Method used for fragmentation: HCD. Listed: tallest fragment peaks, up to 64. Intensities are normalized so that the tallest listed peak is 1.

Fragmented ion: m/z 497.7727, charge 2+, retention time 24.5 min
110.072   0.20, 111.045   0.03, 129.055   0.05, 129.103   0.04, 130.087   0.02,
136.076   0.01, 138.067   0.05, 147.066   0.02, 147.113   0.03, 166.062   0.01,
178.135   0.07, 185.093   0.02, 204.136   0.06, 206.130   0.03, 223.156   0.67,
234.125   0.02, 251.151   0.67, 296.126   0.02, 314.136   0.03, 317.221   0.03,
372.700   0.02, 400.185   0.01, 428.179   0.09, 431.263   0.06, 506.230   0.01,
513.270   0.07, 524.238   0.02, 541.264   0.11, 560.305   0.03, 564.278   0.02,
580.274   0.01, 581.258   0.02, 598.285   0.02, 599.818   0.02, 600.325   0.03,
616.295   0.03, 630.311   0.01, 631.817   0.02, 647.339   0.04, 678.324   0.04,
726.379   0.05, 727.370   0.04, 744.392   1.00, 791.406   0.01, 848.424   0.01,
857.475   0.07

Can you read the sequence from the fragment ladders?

The precursor ion at m/z 497.7727 carries charge 2+, so its neutral mass is 993.531 Da.

y ladder as read from the C-terminus, with water plus a proton (19.018) as the base:
y1 147.113: +128.095 = K
y2 204.136: +57.023 = G
y3 317.221: +113.085 = L/I
y4 431.263: +114.042 = N
y5 560.305: +129.042 = E
y6 647.339: +87.034 = S
y7 744.392: +97.053 = P
y8 857.475: +113.083 = L/I
Last y -> MH+ (whole peptide): 137.06 = H

From a start of one proton (1.007), the b ions read from the N-terminal end:
b2 251.151: +250.144 = maybe H + L/I; order not shown
b? 564.278: +313.127 = a gap, left open
b? 678.324: +114.046 = N
b? 791.406: +113.082 = L/I
b? 848.424: +57.018 = G
From the final b ion to the full peptide (MH+, water subtracted): 128.10 = K

Matched to HLPSENLGK, 993.524 Da calc. Caveat: nothing in these steps tells L from I.

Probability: 99%
Fragment annotation: immonium H at 110.072, y1-H2O at 129.103, y1-NH3 at 130.087, y1 at 147.113, int(PS) at 185.093, y2 at 204.136, a2 at 223.156, b2 at 251.151, int(PSE-H2O) at 296.126, int(PSE) at 314.136, y3 at 317.221, y7^2+ at 372.700, int(PSEN) at 428.179, y4 at 431.263, int(PSENL) at 541.264, y5 at 560.305, b5 at 564.278, int(PSENLG) at 598.285, y6-NH3 at 630.311, y6 at 647.339, b6 at 678.324, y7-H2O at 726.379, y7-NH3 at 727.370, y7 at 744.392, b7 at 791.406, b8 at 848.424, y8 at 857.475